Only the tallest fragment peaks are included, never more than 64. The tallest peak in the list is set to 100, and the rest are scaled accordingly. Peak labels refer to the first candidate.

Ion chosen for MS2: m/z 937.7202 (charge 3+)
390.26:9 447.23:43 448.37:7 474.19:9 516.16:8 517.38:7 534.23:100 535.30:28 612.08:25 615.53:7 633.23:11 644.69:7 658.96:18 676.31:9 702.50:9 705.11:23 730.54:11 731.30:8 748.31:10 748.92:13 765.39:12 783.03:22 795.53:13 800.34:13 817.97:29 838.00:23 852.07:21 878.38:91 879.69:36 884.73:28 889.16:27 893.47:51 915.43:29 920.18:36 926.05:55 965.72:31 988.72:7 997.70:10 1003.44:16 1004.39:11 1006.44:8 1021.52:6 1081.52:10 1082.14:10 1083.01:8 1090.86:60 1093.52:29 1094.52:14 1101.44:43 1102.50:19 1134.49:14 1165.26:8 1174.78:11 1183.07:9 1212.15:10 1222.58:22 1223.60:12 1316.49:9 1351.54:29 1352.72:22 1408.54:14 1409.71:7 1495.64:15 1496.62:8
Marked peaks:
y3 +SQR 390.26
y4 +G 447.23
y5 +S 534.23
y7 +S[+79.9663]V 800.34
y8 +D 915.43
y10 +GE 1101.44
y12 +SQ 1316.49
y12²⁺ 658.96
y13²⁺ +S 702.50
y15²⁺ +EG 795.53
y20²⁺ 1081.52
b5 765.39
b6 +I 878.38
b8 +SQ 1093.52
b9 +E 1222.58
b10 +E 1351.54
b11 +G 1408.54
b12 +S 1495.64
b12²⁺ 748.31
b15²⁺ +SQG 884.73
b17²⁺ +ED 1006.44
b20²⁺ +S[+79.9663]VS 1183.07
y10-H3PO4 1003.44
b13-H2O²⁺ 783.03
b19-H3PO4²⁺ 1090.86
y4 M+1 448.37
y10-H3PO4 M+1 1004.39
b8 M+1 1094.52
y10 M+1 1102.50
b9 M+1 1223.60
b10 M+1 1352.72
b11 M+1 1409.71
b12 M+1 1496.62
Candidates:
1. [+229.1629]-GTM[+15.9949]DDISQEEGSSQGEDS[+79.9663]VSGSQR, probability 95%
Mods: a TMT 6/10/11-plex tag on the N-terminus, oxidation on M3 and phosphorylation on S18
Intensity explained: 58%
Cleavages seen: 15 of 23
Protein: Structural maintenance of chromosomes protein 1A (SMC1A, Q14683)
Protein positions: 945-968
Species: Homo sapiens
Measured neutral mass: 2810.139 Da
Residues the ladder does not order: G1-D4, S7-Q8, S13-Q14, S18-V19, S22-R24

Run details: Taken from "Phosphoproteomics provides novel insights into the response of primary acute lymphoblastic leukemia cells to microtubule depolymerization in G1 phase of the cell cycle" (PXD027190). Biological source: Homo sapiens. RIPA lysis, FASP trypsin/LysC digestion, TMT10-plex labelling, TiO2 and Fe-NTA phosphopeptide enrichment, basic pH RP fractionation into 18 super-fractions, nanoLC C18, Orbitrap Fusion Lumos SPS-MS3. The enzyme used for digestion was trypsin. The mass spectrometer used for acquisition was Orbitrap Fusion Lumos. Low-resolution MS/MS; allow 0.5 m/z on fragment masses.